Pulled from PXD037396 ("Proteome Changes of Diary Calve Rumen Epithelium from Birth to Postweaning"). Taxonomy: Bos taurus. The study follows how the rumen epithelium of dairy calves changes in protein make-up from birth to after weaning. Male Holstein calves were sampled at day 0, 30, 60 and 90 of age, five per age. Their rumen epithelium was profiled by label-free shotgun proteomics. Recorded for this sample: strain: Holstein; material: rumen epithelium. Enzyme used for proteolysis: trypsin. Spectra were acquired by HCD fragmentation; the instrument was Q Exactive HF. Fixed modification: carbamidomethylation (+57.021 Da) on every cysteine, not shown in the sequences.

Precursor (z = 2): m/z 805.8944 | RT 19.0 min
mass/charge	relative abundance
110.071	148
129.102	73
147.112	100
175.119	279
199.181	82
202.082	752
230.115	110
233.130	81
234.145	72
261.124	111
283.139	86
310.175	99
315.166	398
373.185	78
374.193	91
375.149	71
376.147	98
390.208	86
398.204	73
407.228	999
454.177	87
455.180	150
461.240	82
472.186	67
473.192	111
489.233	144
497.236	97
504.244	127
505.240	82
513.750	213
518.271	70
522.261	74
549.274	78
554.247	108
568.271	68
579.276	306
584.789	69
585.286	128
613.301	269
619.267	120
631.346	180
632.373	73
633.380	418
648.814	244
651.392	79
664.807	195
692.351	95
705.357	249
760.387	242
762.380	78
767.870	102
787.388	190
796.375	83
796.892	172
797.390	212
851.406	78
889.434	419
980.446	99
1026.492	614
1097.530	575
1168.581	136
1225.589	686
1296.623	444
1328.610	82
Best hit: SNLAGAAHEELQQSR (confidence 99%)
Modifications: none; Molecular formula: C65H107N23O25; Error: -4.1 ppm; Matched intensity: 59%; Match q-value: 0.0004; Species: Bos taurus; Observed mass: 1609.774 Da; Termini: one end was not made by the enzyme
Identified fragments:
y1 175.119
y3 390.208
y4 518.271
y5 631.346
y6 760.387
y7 889.434
y8 1026.492
y8²⁺ 513.750
y9 1097.530
y9²⁺ 549.274
y10 1168.581
y10²⁺ 584.789
y11 1225.589
y11²⁺ 613.301
y12 1296.623
y12²⁺ 648.814
y13²⁺ 705.357
y14²⁺ 762.380
b2 202.082
b3 315.166
b9 851.406
b10 980.446
y3-NH3 373.185
y8-NH3²⁺ 505.240
b6-NH3 497.236
b7-NH3 568.271
parent-H2O²⁺ 796.892
parent-NH3²⁺ 797.390
H immonium 110.071